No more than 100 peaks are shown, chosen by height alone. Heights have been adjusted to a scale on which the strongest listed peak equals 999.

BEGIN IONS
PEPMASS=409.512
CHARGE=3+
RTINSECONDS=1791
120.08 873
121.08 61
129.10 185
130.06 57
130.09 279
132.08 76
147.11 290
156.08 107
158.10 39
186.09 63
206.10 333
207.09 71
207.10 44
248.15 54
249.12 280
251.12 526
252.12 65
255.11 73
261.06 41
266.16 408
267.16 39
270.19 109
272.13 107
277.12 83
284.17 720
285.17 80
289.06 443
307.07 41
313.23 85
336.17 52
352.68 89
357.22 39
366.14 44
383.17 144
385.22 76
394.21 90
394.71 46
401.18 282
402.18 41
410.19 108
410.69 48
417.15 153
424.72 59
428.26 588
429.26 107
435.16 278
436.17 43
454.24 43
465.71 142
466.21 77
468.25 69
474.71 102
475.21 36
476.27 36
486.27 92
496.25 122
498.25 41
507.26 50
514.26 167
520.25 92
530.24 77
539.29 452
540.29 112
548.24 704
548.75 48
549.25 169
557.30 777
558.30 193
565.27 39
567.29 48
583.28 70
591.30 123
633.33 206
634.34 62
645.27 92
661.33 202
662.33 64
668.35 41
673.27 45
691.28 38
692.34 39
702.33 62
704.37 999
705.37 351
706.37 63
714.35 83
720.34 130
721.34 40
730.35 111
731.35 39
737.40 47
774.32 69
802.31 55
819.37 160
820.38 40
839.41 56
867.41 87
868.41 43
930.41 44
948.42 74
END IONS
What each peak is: 147.11 -> y1 +K, 284.17 -> y2 +H, 435.16 -> y3 +C[+47.9847], 548.24 -> y4 +L, 352.68 -> y5^2 +R, 819.37 -> y6 +D, 948.42 -> y7 +E, 474.71 -> y7^2, 129.10 -> y1-18, 130.09 -> y1-17, 266.16 -> y2-18, 417.15 -> y3-18, 530.24 -> y4-18, 930.41 -> y7-18, 465.71 -> y7-18^2, 251.12 -> a2, 383.17 -> internal-EDR-18, 385.22 -> internal-DRL, 401.18 -> internal-EDR, 514.26 -> internal-EDRL, 120.08 -> immonium F, 121.08 -> immonium F isotope, 252.12 -> a2 isotope, 267.16 -> y2-18 isotope, 285.17 -> y2 isotope, 402.18 -> internal-EDR isotope, 436.17 -> y3 isotope, 466.21 -> y7-18^2 isotope, 475.21 -> y7^2 isotope, 549.25 -> y4 isotope, 820.38 -> y6 isotope
Matches:
- MFEDRLC[+47.9847]HK: 0.90
PTMs: trioxidation on C7 | Formula: C50H79N15O17S2 | Theoretical neutral mass: 1225.5220 Da | Bond coverage: 7 of 8 | Observed mass: 1225.514 Da | Residues the ladder does not order: M1-F2

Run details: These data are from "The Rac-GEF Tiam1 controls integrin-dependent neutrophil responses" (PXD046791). The material is from Mus musculus. Conditions of this sample: material: neutrophils; treatment: fMLP; bait GST-Rac1-G15A; extract: GST-Rac1-G15A pull-down, high-pH reversed-phase fractions. Digested with trypsin. For these measurements the instrument was Orbitrap Fusion Lumos and fragmentation was done by HCD.